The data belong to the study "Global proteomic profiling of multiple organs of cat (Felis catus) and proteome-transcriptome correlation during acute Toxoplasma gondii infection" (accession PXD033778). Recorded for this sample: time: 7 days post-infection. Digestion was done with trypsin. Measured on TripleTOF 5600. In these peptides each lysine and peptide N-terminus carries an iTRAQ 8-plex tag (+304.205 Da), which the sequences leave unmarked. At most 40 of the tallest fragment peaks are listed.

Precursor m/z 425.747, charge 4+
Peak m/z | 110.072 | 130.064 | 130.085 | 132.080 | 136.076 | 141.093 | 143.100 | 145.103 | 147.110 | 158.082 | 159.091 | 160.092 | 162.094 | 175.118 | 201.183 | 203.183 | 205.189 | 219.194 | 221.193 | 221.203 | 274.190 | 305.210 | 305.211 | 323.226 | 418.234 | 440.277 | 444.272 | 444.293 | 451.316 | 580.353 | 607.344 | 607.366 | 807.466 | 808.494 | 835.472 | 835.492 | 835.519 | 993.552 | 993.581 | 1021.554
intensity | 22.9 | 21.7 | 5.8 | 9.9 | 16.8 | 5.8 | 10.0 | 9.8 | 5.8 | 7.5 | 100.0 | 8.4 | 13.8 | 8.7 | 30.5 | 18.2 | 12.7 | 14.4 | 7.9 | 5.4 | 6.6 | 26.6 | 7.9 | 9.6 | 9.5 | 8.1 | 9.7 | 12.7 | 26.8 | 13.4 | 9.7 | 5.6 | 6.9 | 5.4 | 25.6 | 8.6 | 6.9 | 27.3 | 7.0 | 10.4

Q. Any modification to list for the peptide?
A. No, there is none to report.

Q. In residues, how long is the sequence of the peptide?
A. Residues: 9.

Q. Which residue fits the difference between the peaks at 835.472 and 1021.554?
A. The residue mass of tryptophan (W) is 186.079, which matches the gap of 186.082.

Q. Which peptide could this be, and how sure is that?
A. RYPGGWVEK
Match probability: 98%

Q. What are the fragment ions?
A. 136.08 (imm Y), 159.09 (imm W), 160.09 (imm W iso1), 305.21 (tag ion), 418.23 (b5^2+), 451.32 (y1), 580.35 (y2), 607.34 (b2-NH3), 835.47 (b5), 993.55 (a6), 1021.55 (b6)

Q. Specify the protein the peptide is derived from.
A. Sodium/potassium-transporting ATPase subunit alpha (ATP1A2, A0ABI7WWI2), residues 1008 to 1016.

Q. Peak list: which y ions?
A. y1 and y2.

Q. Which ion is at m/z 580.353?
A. It is y2 at m/z 580.353: the last 2 residues (EK), charge 1+.

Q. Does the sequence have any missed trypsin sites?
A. Number missed: 1, directly after R1.